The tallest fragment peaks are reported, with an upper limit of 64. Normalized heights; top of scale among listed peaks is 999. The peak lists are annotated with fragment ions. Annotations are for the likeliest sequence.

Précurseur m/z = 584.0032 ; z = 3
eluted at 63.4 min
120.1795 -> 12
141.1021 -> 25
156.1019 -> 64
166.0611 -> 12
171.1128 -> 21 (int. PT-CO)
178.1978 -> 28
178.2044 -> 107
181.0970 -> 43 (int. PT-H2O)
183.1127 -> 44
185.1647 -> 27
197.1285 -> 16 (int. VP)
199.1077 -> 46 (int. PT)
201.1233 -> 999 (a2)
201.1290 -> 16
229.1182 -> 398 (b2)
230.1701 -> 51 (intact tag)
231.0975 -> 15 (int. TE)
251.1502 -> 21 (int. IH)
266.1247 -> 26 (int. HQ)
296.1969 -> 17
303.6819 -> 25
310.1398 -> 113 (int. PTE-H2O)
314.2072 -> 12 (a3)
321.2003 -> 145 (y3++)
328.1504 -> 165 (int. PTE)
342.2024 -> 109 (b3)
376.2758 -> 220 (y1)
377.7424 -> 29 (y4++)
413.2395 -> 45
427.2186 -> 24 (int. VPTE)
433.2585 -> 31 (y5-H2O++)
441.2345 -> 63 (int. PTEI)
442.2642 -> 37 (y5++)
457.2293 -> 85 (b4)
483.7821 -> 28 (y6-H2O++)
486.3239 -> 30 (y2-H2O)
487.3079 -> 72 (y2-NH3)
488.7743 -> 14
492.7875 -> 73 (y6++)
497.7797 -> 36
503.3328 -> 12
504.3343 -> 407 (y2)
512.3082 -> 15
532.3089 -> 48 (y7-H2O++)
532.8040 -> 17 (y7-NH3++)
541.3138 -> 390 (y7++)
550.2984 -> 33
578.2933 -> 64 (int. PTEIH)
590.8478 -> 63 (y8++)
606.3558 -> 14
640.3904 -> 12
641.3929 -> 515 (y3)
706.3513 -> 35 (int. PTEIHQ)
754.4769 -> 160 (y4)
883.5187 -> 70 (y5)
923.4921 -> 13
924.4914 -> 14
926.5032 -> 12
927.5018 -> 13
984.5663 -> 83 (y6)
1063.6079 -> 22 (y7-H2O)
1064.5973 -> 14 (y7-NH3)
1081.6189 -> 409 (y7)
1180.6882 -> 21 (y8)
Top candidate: DILDIVPTEIHQK(tmt)
Match confidence: very high, 99%
Mods: a TMT 6/10/11-plex tag on K13 | Elemental formula: C76[13C]4H133N18[15N]O24 | Calculated mass: 1748.9875 Da | Precursor error: +0.1 ppm | Share of listed intensity explained: 90% | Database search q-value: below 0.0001 | Order not shown by the fragments: D1-I2

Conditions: The sample was obtained from Mus musculus. The sample: run type: fraction series; material: liver; genotype: Hlcs floxed; time: 24 h fasted; tmt mix: eGFP-injected control and iCre-injected Hlcs liver knockout; fraction: 15. Enzyme used for proteolysis: trypsin. These are HCD spectra acquired on Orbitrap Fusion Lumos.